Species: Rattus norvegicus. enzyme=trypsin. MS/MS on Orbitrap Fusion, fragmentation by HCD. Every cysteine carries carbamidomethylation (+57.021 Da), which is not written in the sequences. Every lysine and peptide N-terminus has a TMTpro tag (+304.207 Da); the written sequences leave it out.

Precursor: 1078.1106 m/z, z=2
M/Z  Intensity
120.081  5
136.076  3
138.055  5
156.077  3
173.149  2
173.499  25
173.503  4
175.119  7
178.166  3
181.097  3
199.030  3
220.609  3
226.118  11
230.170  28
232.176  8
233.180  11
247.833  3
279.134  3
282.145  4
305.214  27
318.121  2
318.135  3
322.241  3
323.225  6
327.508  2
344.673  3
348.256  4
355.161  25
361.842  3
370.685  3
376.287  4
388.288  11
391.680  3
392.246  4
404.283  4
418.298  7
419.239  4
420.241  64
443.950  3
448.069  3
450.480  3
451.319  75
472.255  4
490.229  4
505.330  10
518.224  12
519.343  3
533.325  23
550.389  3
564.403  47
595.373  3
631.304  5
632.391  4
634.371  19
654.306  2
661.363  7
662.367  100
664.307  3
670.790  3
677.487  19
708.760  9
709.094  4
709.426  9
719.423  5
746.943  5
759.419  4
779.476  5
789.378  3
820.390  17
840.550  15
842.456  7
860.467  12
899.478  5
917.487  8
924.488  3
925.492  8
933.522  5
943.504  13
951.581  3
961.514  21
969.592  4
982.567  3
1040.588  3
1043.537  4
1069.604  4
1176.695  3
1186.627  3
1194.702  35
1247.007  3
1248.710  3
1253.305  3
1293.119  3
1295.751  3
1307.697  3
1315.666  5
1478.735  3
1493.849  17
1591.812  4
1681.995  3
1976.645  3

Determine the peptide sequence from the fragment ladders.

Precursor m/z = 1078.1106, charge = 2+, neutral mass = 2154.207 Da.

y ions read from the C-terminal end; the starting point is water plus a proton (19.018):
y1 451.319: +432.301 = K(+304.21)
y2 564.403: +113.084 = L/I
y3 677.487: +113.084 = L/I
y4 840.550: +163.063 = Y
y5 969.592: +129.042 = E
y7 1194.702: +225.110 = possibly P + Q
y8 1295.751: +101.049 = T
y10 1493.849: +198.098 = possibly P + T
The gap from the last y ion to the whole peptide (MH+) is 661.36, which corresponds to residues left unassigned

b series, N-terminal end first, starting from the mass of a proton (1.007):
b1 420.241: +419.234 = D with the terminal +304.21
b2 533.325: +113.084 = L/I
b3 662.367: +129.042 = E
b4 759.419: +97.052 = P
b5 860.467: +101.048 = T
b6 961.514: +101.047 = T
b8 1186.627: +225.113 = possibly P + Q
b9 1315.666: +129.039 = E
b10 1478.735: +163.069 = Y
b11 1591.812: +113.077 = L/I
The last b ion falls 545.39 short of MH+ minus water, which corresponds to possibly K(+304.21) + L/I

Result: DLEPTT[gap 225.113]EYLLK, incomplete where a mass is shown. I and L are not distinguished.

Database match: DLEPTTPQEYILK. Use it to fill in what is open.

225.113 = PQ (calculated 225.111)
Peptide mass: 2154.207 Da (calculated).

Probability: 0.99
Marked peaks:
136.076 immonium Y
226.118 internal-PQ
305.214 cleaved tag
355.161 internal-PQE
392.246 a1
420.241 b1
451.319 y1
505.330 a2
518.224 internal-PQEY
533.325 b2
564.403 y2
631.304 internal-PQEYI
634.371 a3
654.306 internal-PTTPQE
662.367 b3
677.487 y3
759.419 b4
840.550 y4
842.456 b5-H2O
860.467 b5
933.522 a6
943.504 b6-H2O
951.581 y5-H2O
961.514 b6
969.592 y5
1069.604 precursor-NH3²⁺
1176.695 y7-H2O
1186.627 b8
1194.702 y7
1295.751 y8
1315.666 b9
1478.735 b10
1493.849 y10
1591.812 b11